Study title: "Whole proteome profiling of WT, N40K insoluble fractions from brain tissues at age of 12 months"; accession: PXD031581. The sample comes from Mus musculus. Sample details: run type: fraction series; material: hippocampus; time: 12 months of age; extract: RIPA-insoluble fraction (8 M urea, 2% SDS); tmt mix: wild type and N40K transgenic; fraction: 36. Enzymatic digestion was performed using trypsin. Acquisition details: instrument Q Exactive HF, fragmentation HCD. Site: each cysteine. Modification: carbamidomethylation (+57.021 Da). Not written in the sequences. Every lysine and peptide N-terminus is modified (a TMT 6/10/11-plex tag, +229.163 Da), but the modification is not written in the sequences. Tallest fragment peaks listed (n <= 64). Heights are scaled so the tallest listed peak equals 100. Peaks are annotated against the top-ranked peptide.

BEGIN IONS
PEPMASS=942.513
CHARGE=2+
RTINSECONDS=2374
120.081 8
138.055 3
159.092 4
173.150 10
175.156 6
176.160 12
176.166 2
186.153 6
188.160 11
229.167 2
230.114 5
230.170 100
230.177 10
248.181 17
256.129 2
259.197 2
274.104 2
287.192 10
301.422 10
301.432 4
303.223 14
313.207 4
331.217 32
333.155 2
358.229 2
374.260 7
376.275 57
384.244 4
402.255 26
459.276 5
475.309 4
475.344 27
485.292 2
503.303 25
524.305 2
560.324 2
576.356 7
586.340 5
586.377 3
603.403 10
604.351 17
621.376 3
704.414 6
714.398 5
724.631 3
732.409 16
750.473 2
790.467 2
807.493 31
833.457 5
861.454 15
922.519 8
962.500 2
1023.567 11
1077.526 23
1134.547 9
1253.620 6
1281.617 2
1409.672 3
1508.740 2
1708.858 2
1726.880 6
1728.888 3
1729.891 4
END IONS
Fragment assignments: y1 (376.275), y2 (475.344), y3 (603.403), y4 (750.473), y5 (807.493), y6 (922.519), y7 (1023.567), b1 (331.217), b2 (402.255), b3 (503.303), b4 (604.351), b5 (732.409), b6 (861.454), b7 (962.500), b8 (1077.526), b9 (1134.547), b10 (1281.617), b11 (1409.672), b12 (1508.740), y3-NH3 (586.377), y5-NH3 (790.467), b2-H2O (384.244), b3-H2O (485.292), b4-H2O (586.340), b5-H2O (714.398), a1 (303.223), a2 (374.260), a3 (475.309), a4 (576.356), a5 (704.414), a6 (833.457), a10 (1253.620), int TQ (230.114), int TDG (274.104), int GFQ (333.155), imm. F (120.081), tag ion (230.170)
Interpretation: TATTQETDGFQVK
Conf.: 99%
PTMs: only the fixed ones; Calculated mass: 1883.0042 Da; Matched intensity: 77%; Source protein: SWI/SNF-related matrix-associated actin-dependent regulator of chromatin subfamily D member 1 (Smarcd1, Q61466); Protein positions: 261-273; Measured neutral mass: 1883.011 Da; Order taken from the database: none